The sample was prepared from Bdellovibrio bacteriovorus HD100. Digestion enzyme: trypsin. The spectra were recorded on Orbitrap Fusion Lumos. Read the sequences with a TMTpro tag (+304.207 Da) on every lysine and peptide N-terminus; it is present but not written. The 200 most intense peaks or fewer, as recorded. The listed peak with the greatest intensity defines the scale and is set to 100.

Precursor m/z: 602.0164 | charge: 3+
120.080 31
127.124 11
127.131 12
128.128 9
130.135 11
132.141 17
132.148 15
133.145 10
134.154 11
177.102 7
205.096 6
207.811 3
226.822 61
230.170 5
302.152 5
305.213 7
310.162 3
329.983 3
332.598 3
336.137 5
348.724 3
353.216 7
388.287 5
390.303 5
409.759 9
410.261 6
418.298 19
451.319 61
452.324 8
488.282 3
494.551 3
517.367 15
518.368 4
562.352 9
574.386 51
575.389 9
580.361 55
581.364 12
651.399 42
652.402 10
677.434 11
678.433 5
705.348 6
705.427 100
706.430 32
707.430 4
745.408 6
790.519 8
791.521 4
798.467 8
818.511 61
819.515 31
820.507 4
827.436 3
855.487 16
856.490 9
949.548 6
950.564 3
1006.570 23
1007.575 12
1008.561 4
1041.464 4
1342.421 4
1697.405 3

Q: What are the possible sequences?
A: LVGMLMGFAEK 0.99

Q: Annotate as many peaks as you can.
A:
120.080 imm. F
127.124 reporter
127.131 reporter
128.128 reporter
130.135 reporter
132.141 reporter
132.148 reporter
133.145 reporter
134.154 reporter
177.102 internal-GF-CO
205.096 internal-GF
302.152 internal-GML
305.213 whole tag
336.137 internal-MGF
390.303 a1
418.298 b1
451.319 y1
452.324 y1 isotope
517.367 b2
518.368 b2 isotope
562.352 y2-H2O
574.386 b3
575.389 b3 isotope
580.361 y2
581.364 y2 isotope
651.399 y3
652.402 y3 isotope
677.434 a4
678.433 a4 isotope
705.427 b4
706.430 b4 isotope
707.430 b4 2nd isotope
790.519 a5
791.521 a5 isotope
798.467 y4
818.511 b5
819.515 b5 isotope
855.487 y5
856.490 y5 isotope
949.548 b6
1006.570 b7
1007.575 b7 isotope

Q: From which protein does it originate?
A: Uncharacterized protein (Bd1937, Q6MLR9), residues 508 to 518.

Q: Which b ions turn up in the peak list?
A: b1, b2, b3, b4, b5, b6 and b7.

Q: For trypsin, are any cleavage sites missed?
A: Zero.